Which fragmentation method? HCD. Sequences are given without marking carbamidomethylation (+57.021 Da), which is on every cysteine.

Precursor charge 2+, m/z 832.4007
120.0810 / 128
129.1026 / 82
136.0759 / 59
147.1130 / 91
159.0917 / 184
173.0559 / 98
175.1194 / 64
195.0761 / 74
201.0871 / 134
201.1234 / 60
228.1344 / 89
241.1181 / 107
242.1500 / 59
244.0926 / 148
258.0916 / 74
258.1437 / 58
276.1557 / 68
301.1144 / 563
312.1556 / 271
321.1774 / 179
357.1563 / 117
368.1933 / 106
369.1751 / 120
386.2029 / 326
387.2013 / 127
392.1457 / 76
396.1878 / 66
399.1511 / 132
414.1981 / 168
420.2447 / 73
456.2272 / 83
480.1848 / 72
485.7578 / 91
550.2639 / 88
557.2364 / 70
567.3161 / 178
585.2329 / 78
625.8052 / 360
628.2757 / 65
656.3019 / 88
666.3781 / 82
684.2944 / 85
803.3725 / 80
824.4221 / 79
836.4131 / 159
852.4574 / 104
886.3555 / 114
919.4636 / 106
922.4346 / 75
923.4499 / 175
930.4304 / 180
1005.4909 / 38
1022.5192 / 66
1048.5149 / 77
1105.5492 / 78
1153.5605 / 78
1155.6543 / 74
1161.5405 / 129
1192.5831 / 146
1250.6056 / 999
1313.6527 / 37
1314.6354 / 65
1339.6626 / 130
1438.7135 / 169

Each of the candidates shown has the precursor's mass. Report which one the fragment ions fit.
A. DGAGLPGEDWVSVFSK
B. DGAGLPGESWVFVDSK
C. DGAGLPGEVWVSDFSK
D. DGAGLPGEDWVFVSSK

It's D: DGAGLPGEDWVFVSSK.

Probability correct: 0.99
Matched peaks: 1250.6056: y11 | 301.1144: b4 | 625.8052: y11²⁺ | 386.2029: a5 | 159.0917: imm(W) | 321.1774: y3 | 567.3161: y5 | 414.1981: b5 | 244.0926: b3 | 399.1511: internal PGED | 120.0810: imm(F) | 852.4574: y7 | 173.0559: b2 | 147.1130: y1 | 550.2639: b7-H2O | 684.2944: internal PGEDWV | 129.1026: y1-H2O | 666.3781: y6 | 585.2329: internal PGEDW | 1153.5605: y10 | 420.2447: y4 | 396.1878: b5-H2O | 242.1500: internal AGL